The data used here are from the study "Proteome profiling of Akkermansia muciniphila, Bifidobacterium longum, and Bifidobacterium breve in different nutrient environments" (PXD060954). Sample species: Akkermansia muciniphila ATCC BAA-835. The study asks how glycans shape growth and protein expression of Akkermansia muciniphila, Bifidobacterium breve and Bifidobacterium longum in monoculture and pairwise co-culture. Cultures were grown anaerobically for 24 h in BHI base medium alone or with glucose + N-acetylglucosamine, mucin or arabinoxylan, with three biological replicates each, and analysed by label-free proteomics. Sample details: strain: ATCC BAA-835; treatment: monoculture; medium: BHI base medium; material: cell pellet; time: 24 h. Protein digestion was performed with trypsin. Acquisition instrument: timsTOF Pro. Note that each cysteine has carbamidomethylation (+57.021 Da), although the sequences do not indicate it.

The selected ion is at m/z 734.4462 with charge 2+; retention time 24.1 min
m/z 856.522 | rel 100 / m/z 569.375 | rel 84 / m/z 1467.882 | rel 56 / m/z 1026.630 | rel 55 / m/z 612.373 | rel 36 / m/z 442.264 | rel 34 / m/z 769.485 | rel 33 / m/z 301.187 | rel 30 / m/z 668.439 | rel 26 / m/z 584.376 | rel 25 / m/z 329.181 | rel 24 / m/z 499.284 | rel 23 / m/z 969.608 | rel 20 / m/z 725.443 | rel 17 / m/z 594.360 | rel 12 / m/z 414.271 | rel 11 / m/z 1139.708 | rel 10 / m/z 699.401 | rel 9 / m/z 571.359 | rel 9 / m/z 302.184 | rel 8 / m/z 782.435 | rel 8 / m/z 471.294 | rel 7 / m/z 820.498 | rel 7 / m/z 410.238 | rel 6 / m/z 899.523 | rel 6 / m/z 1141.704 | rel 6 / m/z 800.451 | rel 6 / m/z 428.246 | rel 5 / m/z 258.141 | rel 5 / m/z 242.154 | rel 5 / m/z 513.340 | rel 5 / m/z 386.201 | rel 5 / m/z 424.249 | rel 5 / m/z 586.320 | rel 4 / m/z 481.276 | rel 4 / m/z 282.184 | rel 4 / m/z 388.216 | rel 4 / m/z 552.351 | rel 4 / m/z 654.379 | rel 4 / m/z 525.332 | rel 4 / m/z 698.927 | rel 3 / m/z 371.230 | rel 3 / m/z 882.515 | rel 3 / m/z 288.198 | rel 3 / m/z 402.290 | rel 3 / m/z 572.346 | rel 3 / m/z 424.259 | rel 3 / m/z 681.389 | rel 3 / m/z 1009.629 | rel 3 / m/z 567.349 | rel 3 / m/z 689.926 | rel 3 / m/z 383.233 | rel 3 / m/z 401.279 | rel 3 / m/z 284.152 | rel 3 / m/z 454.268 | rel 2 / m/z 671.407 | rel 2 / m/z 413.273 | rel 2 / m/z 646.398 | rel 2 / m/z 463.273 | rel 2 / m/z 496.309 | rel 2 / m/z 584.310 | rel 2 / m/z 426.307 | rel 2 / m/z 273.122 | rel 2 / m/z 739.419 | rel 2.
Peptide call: ASGILGLSTVPAIIR
Probability correct: 0.99
Chemical formula: C66H118N18O19 | Monoisotopic mass: 1466.8821 Da | Backbone bonds with an ion: 10 of 14 | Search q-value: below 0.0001 | Protein: ParB-like partition protein (Amuc_0133, B2ULT3) | Taxon: Akkermansia muciniphila | Residues whose order the peaks leave open: S2-I4, P11-A12, I14-R15
Explained peaks: 288.198 [y2], 301.187 [a4], 329.181 [b4], 371.230 [SGIL internal], 401.279 [y3], 414.271 [a5], 424.259 [b5-H2O], 442.264 [b5], 471.294 [a6], 481.276 [b6-H2O], 499.284 [b6], 552.351 [y5-NH3], 569.375 [y5], 584.376 [a7], 594.360 [b7-H2O], 612.373 [b7], 646.398 [y13-H2O^2], 668.439 [y6], 671.407 [a8], 681.389 [b8-H2O], 689.926 [y14-H2O^2], 698.927 [y14^2], 699.401 [b8], 725.443 [precursor-H2O^2], 769.485 [y7], 782.435 [b9-H2O], 800.451 [b9], 856.522 [y8], 899.523 [b10], 969.608 [y9], 1026.630 [y10], 1139.708 [y11], 1467.882 [precursor]